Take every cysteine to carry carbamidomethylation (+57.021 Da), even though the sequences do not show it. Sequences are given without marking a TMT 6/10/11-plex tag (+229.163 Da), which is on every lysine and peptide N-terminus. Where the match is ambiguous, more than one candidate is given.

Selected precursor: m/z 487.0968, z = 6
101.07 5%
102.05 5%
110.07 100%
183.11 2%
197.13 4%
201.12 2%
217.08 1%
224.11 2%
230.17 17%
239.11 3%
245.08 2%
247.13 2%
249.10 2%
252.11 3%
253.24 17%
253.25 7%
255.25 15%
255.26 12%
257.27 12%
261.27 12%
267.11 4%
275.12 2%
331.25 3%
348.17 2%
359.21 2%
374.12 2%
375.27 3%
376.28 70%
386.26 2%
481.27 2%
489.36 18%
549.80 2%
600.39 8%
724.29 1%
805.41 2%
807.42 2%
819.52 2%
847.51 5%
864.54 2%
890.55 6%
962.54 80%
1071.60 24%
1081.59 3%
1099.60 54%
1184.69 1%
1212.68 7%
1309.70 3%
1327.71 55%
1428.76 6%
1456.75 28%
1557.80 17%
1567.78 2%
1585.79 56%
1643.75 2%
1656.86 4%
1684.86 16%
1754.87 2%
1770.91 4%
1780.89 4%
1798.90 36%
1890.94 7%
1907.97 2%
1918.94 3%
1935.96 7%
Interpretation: EMKDHLDEEVNHHEVQIK
P(correct): 99%
Not ruled out: none in contention
Calculated monoisotopic mass: 2916.5372 Da | Precursor error: -0.0 ppm | Intensity explained: 84% | Protein match: ATP synthase F1 subunit epsilon (MGAL_10B018204, A0A8B6EGJ2) | Species: Mytilus galloprovincialis | Neutral mass: 2916.537 Da
Peak identities: 376.28 [y1], 489.36 [y2], 359.21 [b1], 847.51 [b3], 962.54 [b4], 1099.60 [b5], 1212.68 [b6], 1327.71 [b7], 1456.75 [b8], 1585.79 [b9], 1684.86 [b10], 1798.90 [b11], 1935.96 [b12], 600.39 [y3-NH3], 1081.59 [b5-H2O], 1309.70 [b7-H2O], 1567.78 [b9-H2O], 1780.89 [b11-H2O], 1918.94 [b12-NH3], 819.52 [a3], 1071.60 [a5], 1184.69 [a6], 1428.76 [a8], 1557.80 [a9], 1656.86 [a10], 1770.91 [a11], 1907.97 [a12], 217.08 [internal DE-CO], 224.11 [internal NH-CO], 239.11 [internal HE-CO], 245.08 [internal DE], 247.13 [internal HH-CO], 249.10 [internal HE-H2O], 252.11 [internal NH], 267.11 [internal HE], 275.12 [internal HH], 374.12 [internal DEE], 102.05 [imm E], 110.07 [imm H], 230.17 [intact tag]

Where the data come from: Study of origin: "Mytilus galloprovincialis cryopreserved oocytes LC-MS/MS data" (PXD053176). The biological source of the sample is Mytilus galloprovincialis. Recorded for this sample: material: oocytes; multiplexed conditions: seawater control, DMSO 1.5 M, ethylene glycol 1.5 M, each cryoprotectant with flash freezing or monitored slow freezing; fraction: 3. Proteolysis: trypsin. Analysis was carried out on LTQ Orbitrap Elite.